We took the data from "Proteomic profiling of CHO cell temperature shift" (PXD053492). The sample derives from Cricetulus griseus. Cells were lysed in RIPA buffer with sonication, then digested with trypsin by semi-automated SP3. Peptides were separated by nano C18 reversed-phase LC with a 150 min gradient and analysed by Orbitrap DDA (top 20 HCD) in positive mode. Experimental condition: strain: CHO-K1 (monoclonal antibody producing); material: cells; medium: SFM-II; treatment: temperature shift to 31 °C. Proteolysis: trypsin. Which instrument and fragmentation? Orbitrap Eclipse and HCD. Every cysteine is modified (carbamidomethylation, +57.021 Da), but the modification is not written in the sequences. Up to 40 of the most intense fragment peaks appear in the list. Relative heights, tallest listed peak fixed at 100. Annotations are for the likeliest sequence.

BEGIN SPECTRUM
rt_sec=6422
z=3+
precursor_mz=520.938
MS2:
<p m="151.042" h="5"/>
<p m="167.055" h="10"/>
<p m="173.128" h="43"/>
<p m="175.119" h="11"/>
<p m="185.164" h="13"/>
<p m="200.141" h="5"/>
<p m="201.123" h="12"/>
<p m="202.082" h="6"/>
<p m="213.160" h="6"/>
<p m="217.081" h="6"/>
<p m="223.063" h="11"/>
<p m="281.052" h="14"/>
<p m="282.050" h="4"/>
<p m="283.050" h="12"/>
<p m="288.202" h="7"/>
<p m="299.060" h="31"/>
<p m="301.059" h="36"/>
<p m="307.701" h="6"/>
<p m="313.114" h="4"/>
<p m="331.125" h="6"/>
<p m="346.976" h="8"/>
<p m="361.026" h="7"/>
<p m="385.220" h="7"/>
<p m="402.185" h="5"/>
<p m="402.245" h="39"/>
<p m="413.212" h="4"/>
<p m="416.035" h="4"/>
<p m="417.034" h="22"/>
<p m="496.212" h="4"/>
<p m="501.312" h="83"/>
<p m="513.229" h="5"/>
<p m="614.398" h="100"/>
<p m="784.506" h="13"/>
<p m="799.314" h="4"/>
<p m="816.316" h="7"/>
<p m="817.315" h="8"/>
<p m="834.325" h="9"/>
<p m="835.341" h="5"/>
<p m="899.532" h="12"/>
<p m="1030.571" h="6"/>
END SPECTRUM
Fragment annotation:
m/z 614.398: y5
m/z 501.312: y4
m/z 173.128: a2
m/z 402.245: y3
m/z 185.164: internal LV-CO
m/z 784.506: y7
m/z 201.123: b2
m/z 899.532: y8
m/z 175.119: y1
m/z 834.325: b8
m/z 817.315: b8-NH3
m/z 816.316: b8-H2O
m/z 385.220: y3-NH3
m/z 288.202: y2
m/z 331.125: internal NSE
m/z 213.160: internal LV
m/z 307.701: y5++
m/z 217.081: internal SE
m/z 1030.571: y9
m/z 202.082: internal NS
m/z 513.229: b5-H2O
m/z 313.114: internal NSE-H2O
Candidates, best first: {"SLNSEMDGILVNLR": "very strong"}
Monoisotopic mass: 1559.7977 Da | Intensity explained: 68% | Cleavages seen: 10 of 13 | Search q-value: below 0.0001 | Protein: Trifunctional enzyme subunit alpha, mitochondrial (Hadha, G3GXQ3)